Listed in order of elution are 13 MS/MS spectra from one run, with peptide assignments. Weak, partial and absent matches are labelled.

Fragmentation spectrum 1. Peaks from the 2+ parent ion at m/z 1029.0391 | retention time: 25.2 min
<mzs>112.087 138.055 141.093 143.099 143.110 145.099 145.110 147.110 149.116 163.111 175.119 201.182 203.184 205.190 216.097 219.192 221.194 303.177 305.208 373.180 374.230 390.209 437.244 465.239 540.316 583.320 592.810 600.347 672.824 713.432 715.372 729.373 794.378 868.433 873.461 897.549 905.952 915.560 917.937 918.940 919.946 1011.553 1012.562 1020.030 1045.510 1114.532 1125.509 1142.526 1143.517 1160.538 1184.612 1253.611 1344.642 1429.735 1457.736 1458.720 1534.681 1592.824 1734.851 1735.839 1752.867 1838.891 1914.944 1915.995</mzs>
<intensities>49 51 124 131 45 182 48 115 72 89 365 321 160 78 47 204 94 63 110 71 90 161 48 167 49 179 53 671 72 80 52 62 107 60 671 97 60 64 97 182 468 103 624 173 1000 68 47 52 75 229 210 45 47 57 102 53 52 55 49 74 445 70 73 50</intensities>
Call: (itraq8)-C(cam)K(itraq8)N(deam)GDC(cam)IPISQR
P(correct): 0.99
Matched intensity: 56%
Protein's organism: Penaeus vannamei
Fragment matches: {"y9": 1045.51, "y7": 873.46, "y5": 600.35, "b3": 1012.56, "y1": 175.12, "y10": 1160.54, "b5": 1184.61, "y5-NH3": 583.32, "prec-H2O++": 1020.03, "b1": 465.24, "y3": 390.21, "b7": 1457.74, "b2": 897.55, "y6": 713.43, "y10-NH3": 1143.52, "b6++": 672.82, "y3-NH3": 373.18, "y2": 303.18, "b7++": 729.37, "a7": 1429.74, "y11": 1592.82, "y10-H2O": 1142.53, "imm R-NH3": 112.09, "a1": 437.24, "SQ internal": 216.10, "b6": 1344.64}

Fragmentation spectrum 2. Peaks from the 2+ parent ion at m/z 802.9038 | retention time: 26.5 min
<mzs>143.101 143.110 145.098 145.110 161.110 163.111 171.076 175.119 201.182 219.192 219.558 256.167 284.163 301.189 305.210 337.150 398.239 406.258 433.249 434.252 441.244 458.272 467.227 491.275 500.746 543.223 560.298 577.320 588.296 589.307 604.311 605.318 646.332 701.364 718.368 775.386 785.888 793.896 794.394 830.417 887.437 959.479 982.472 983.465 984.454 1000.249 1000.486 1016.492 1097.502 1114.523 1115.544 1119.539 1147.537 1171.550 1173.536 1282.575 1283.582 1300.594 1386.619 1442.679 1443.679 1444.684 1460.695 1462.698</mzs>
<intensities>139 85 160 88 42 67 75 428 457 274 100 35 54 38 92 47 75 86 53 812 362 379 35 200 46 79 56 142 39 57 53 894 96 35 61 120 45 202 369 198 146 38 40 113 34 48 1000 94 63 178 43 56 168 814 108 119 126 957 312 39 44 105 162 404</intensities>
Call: (itraq8)-EGNP(ox)GPSGMP(ox)GLR
P(correct): 0.75
Fragment matches: {"y10": 1000.49, "b3": 605.32, "y12": 1171.55, "b1": 434.25, "y1": 175.12, "y4": 458.27, "prec-NH3++": 794.39, "y4-NH3": 441.24, "prec-H2O++": 793.90, "b2": 491.28, "y8": 830.42, "y11": 1114.52, "b9": 1147.54, "y9": 887.44, "a3": 577.32, "b5": 775.39, "y10-NH3": 983.47, "y6": 646.33, "b8": 1016.49, "intact tag": 305.21, "a1": 406.26, "P(ox)GPSGM internal": 543.22, "P(ox)G internal": 171.08, "y11-NH3": 1097.50, "b4": 718.37, "y5": 589.31, "a9": 1119.54, "y10++": 500.75, "y10-H2O": 982.47, "b3-NH3": 588.30, "b7": 959.48}

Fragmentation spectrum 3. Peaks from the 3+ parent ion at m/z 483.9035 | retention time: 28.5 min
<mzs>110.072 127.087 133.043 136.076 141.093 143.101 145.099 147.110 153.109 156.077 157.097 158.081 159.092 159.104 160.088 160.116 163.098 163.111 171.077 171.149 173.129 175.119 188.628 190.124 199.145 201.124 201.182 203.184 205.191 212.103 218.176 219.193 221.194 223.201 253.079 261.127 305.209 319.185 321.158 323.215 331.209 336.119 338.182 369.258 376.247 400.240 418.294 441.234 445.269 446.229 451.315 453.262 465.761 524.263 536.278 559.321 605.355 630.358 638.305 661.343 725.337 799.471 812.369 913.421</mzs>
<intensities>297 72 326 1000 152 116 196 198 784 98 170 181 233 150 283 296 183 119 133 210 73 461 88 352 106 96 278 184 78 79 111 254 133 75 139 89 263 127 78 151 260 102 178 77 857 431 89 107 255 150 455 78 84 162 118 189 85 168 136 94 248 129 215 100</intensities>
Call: (itraq8)-AC(cam)TSSNWYR with an M+1 precursor
P(correct): 0.99
Matched intensity: 31%
Protein's organism: Penaeus vannamei
Fragment matches: {"imm Y": 136.08, "b1": 376.25, "y1": 175.12, "imm C(cam)": 133.04, "y5": 725.34, "imm W": 159.09, "y6": 812.37, "y2": 338.18, "y3": 524.26, "y4": 638.31, "b2": 536.28, "y7": 913.42, "y2-NH3": 321.16}

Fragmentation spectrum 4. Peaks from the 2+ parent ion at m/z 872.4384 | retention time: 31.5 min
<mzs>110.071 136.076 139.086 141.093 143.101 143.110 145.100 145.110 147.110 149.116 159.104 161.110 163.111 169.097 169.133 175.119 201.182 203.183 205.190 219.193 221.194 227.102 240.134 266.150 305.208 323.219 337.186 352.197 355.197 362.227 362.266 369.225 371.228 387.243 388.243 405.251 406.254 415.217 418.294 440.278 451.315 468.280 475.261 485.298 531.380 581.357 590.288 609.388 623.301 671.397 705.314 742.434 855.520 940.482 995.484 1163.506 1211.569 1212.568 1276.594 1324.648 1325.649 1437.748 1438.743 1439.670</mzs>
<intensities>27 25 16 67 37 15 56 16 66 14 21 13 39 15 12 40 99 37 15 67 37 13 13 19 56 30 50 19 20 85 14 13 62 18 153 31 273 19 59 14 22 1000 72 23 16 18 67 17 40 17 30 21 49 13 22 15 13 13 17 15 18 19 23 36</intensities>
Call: (itraq8)-YIC(cam)QAVN(deam)N(deam)AGTAR
P(correct): 0.99
Matched intensity: 40%
Protein's organism: Penaeus vannamei
Fragment matches: {"b1": 468.28, "y5": 475.26, "y6": 590.29, "y1": 175.12, "y7": 705.31, "imm Y": 136.08, "b2": 581.36, "y12": 1276.59, "y11": 1163.51, "a1": 440.28, "b5": 940.48}

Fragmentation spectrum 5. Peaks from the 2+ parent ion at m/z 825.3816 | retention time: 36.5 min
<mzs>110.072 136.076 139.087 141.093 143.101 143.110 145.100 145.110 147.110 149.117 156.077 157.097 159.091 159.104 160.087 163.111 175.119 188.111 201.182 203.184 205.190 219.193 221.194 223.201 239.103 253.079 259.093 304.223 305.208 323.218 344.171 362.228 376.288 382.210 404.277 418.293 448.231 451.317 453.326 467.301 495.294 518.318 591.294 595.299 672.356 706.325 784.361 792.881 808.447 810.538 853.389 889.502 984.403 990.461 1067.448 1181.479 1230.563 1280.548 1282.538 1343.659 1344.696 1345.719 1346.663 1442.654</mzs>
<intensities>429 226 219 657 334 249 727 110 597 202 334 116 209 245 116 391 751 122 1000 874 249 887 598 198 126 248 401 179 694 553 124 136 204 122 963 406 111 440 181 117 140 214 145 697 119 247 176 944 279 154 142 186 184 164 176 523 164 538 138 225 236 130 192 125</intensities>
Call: (itraq8)-VNM(ox)GGC(cam)DFSWR with an M+1 precursor
P(correct): 0.99
Matched intensity: 24%
Fragment matches: {"b1": 404.28, "prec-CH4SO++": 792.88, "y1": 175.12, "y4": 595.30, "y10-CH4SO": 1181.48, "b2": 518.32, "imm W": 159.09, "a1": 376.29, "y8": 984.40, "b7-CH4SO": 990.46, "y2-NH3": 344.17, "y3": 448.23}

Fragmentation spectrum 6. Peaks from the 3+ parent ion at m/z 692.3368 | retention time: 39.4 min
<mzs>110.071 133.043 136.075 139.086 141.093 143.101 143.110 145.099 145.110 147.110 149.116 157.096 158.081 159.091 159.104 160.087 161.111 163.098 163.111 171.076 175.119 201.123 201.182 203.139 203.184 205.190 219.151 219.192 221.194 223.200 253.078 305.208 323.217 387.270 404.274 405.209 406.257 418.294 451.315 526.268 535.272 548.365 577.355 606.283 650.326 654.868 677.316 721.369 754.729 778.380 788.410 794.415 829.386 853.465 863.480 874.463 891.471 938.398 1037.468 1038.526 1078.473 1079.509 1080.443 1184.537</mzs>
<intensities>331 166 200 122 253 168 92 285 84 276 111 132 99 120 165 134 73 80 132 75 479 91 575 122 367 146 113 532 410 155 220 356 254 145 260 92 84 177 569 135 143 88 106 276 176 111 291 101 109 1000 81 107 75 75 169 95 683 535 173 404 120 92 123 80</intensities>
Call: (itraq8)-TEDAGLFVC(cam)TASNTER
P(correct): 0.99
Matched intensity: 35%
Protein's organism: Penaeus vannamei
Peptide ends: one end was not made by the enzyme
Fragment matches: {"b5": 778.38, "b6": 891.47, "y8": 938.40, "y1": 175.12, "b7": 1038.53, "y6": 677.32, "y5": 606.28, "b3": 650.33, "y9": 1037.47, "a6": 863.48, "imm C(cam)": 133.04, "b4": 721.37, "y3": 405.21, "b1": 406.26, "y10": 1184.54}

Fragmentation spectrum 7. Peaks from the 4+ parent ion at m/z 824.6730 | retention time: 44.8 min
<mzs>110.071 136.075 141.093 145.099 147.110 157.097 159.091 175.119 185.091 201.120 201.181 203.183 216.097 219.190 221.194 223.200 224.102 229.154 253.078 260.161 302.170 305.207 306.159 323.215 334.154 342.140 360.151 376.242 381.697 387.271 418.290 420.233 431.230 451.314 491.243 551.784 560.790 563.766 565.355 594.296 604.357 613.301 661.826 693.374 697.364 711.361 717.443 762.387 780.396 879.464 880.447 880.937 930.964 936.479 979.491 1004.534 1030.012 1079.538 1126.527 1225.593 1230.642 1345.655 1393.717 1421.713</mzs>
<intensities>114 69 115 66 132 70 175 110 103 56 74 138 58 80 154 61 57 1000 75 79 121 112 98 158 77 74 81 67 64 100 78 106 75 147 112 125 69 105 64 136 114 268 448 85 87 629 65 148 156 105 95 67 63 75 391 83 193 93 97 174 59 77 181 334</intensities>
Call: (itraq8)-SSDVSVGTTVTPTGWGRPSDSASGISDVLR
P(correct): 0.90
Matched intensity: 28%
Peptide ends: one end was not made by the enzyme
Fragment matches: {"y19++": 979.49, "y20++": 1030.01, "imm W": 159.09, "b22++": 1225.59, "b5": 780.40, "b5-H2O": 762.39, "b3": 594.30, "TTV internal": 302.17, "y1": 175.12, "b6": 879.46, "y3": 387.27, "y17++": 880.45, "y21++": 1079.54, "b4": 693.37, "y10": 1004.53, "b25-NH3++": 1345.66, "b7": 936.48, "y18++": 930.96, "ASG internal": 216.10}

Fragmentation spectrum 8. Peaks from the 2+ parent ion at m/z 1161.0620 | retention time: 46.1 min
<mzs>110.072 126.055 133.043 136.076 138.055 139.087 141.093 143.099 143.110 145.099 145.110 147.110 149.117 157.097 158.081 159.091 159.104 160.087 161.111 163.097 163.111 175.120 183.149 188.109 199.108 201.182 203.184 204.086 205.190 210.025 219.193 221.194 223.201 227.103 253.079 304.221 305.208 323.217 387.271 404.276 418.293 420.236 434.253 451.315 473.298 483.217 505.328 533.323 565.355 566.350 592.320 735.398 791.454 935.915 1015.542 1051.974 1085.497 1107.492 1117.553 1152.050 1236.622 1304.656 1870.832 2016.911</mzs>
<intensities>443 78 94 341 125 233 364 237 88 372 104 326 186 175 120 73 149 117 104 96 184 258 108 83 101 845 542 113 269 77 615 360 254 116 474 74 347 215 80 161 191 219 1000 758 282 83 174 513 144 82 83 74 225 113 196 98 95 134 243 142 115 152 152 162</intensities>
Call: (itraq8)-ESASFSGDSWVEFDK(itraq8) with a sodium ion in place of a proton (+21.982 Da) (unlocalised)
P(correct): 0.40
Fragment matches: {"b1": 434.25, "y1": 451.32, "prec-H2O++": 1152.05, "y7": 1236.62, "y14-NH3++": 935.92, "b8": 1085.50, "b3": 592.32, "y2": 566.35, "imm W": 159.09}

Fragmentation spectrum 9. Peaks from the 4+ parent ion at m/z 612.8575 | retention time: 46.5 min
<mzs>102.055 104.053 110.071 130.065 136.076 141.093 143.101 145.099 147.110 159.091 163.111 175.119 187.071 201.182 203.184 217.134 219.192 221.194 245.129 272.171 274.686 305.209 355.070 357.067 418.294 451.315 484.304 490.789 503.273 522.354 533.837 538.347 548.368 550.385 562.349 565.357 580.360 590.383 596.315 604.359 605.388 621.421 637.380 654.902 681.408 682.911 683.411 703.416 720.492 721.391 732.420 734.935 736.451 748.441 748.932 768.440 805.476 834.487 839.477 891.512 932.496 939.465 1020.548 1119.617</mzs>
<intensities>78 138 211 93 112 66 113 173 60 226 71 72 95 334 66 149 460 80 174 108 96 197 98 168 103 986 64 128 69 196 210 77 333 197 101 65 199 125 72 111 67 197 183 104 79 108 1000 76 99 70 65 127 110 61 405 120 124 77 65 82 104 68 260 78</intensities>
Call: (itraq8)-K(itraq8)ETVLEGMLASTEK(itraq8)
P(correct): 0.99
Matched intensity: 37%
Protein's organism: Penaeus vannamei
Peptide ends: one end was not made by the enzyme
Fragment matches: {"b7++": 683.41, "y1": 451.32, "b8++": 748.93, "b4++": 533.84, "y2": 580.36, "imm M": 104.05, "b5++": 590.38, "b9++": 805.48, "y4": 768.44, "b6++": 654.90, "y2-H2O": 562.35, "y3": 681.41, "imm E": 102.06, "y5": 839.48, "b3++": 484.30}

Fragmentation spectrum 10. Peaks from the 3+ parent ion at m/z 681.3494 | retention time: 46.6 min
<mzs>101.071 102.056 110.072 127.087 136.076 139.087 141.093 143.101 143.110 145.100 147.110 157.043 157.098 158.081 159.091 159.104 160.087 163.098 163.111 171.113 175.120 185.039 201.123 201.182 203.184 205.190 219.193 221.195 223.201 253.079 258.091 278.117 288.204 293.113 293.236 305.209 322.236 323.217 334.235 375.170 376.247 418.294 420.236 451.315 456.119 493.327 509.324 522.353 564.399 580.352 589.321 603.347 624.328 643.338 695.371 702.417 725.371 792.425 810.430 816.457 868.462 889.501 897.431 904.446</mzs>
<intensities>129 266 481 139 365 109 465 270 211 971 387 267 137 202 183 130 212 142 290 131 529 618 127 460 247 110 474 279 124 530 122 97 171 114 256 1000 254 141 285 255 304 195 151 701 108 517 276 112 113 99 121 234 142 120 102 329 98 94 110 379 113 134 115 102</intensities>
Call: (itraq8)-AFGDSDTENVVVESLR
P(correct): 0.75
Fragment matches: {"y1": 175.12, "y6": 702.42, "b1": 376.25, "imm E": 102.06, "y5": 603.35, "y2": 288.20, "b6": 897.43, "b4": 695.37}

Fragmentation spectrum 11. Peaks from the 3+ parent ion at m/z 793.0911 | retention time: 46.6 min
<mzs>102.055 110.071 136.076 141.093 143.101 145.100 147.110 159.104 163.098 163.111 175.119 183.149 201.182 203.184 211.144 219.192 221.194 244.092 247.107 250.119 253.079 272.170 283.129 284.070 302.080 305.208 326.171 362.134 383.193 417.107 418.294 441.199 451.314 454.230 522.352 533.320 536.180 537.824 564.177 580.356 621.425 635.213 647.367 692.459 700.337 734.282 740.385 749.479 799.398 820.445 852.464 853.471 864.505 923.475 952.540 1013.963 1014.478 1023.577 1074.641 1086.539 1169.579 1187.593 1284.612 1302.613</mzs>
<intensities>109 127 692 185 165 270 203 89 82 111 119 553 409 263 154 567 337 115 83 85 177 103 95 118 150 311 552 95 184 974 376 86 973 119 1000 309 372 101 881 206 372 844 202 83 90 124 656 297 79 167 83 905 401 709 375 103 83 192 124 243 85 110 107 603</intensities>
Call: (itraq8)-IDNFEYTDPIDGAVAK(itraq8) with an M+1 precursor
P(correct): 0.99
Matched intensity: 42%
Fragment matches: {"y2": 522.35, "y1": 451.31, "b5": 923.48, "imm Y": 136.08, "b8": 1302.61, "DPI internal": 326.17, "y6": 864.51, "b1": 418.29, "y3": 621.43, "b2": 533.32, "y5": 749.48, "b6": 1086.54, "b3": 647.37, "PIDG internal": 383.19, "y8": 1074.64, "PIDGA internal": 454.23, "DGA internal": 244.09, "b7": 1187.59, "imm E": 102.06, "b8-H2O": 1284.61, "y8++": 537.82, "DPID internal": 441.20, "b7-H2O": 1169.58, "y4": 692.46}

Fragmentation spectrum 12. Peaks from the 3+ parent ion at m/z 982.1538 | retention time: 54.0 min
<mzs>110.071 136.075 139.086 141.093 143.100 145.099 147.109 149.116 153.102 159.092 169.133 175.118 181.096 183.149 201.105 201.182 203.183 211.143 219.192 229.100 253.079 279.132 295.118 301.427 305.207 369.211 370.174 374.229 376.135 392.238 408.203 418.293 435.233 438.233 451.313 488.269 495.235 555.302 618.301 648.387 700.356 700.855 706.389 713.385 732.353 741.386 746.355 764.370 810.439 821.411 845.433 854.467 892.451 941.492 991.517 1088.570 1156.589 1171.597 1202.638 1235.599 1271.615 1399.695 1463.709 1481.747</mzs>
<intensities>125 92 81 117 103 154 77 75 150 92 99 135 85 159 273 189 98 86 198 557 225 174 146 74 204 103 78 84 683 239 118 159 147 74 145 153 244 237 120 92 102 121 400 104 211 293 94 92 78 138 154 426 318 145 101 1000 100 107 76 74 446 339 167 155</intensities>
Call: (itraq8)-SYWLSTNDPIPMM(ox)PVADSAIRPY
P(correct): 0.90
Alternatives: (itraq8)-SYWLSTNDPIPM(ox)MPVADSAIRPY (confidence 0.05)
Matched intensity: 64%
Protein's organism: Penaeus vannamei
Peptide ends: one end was not made by the enzyme
Fragment matches for the leading candidate: {"y10": 1088.57, "PMM(ox) internal": 376.14, "PM internal": 229.10, "b8": 1271.62, "b4": 854.47, "y6": 706.39, "y13-CH4SO": 1399.70, "y8": 892.45, "b3": 741.39, "PM-CO internal": 201.11, "b1": 392.24, "b2": 555.30, "y13++": 732.35, "y2": 279.13, "y13": 1463.71, "PI-CO internal": 183.15, "b10": 1481.75, "y3": 435.23, "b5": 941.49, "y7": 821.41, "y13-CH4SO++ isotope": 700.86, "y11++": 618.30, "a3": 713.39, "y13-CH4SO++": 700.36, "y9": 991.52, "b7": 1156.59, "imm Y": 136.08, "imm W": 159.09, "PI internal": 211.14, "y11": 1235.60}

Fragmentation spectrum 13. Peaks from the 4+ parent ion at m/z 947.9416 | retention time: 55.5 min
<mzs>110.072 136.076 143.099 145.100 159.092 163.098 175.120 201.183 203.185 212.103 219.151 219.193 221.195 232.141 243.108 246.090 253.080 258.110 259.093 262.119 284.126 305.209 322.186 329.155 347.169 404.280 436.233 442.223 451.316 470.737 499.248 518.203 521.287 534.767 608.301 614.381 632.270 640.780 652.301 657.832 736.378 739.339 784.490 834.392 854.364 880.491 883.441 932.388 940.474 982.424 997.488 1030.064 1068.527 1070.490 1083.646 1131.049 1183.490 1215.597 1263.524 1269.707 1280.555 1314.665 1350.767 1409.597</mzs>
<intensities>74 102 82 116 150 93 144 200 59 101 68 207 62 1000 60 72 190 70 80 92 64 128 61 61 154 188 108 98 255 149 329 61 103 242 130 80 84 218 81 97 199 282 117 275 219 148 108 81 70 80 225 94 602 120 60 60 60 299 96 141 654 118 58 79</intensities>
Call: (itraq8)-TDTNFGGAFVVDSIM(ox)NFNQEPNSQDSSENFR with an M+1 precursor
P(correct): 0.75
Alternatives: (itraq8)-TDTNFGGAFVVDSIM(ox)N(deam)FNQEPNSQDSSENFR (confidence 0.05); (itraq8)-TDTNFGGAFVVDSIM(ox)NFN(deam)QEPNSQDSSENFR (confidence 0.05)
Protein's organism: Penaeus vannamei
Fragment matches for the leading candidate: {"y11": 1280.56, "b8": 1068.53, "b9": 1215.60, "y6": 739.34, "b7": 997.49, "y7": 854.36, "y11++": 640.78, "b4": 736.38, "y1": 175.12, "b10": 1314.67, "y3": 436.23, "b5": 883.44, "b2": 521.29, "y11-NH3": 1263.52, "FGG internal": 262.12, "y11-NH3++": 632.27, "y5": 652.30, "y8": 982.42, "y12": 1409.60, "b6": 940.47, "y2": 322.19, "y10": 1183.49}

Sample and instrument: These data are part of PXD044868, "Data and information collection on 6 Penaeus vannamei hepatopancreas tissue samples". Organism of origin: Penaeus vannamei. Experimental condition: material: hepatopancreas; treatment: white spot syndrome virus infection; time: 12 h post infection. Digestion: trypsin. Data acquired on Q Exactive HF.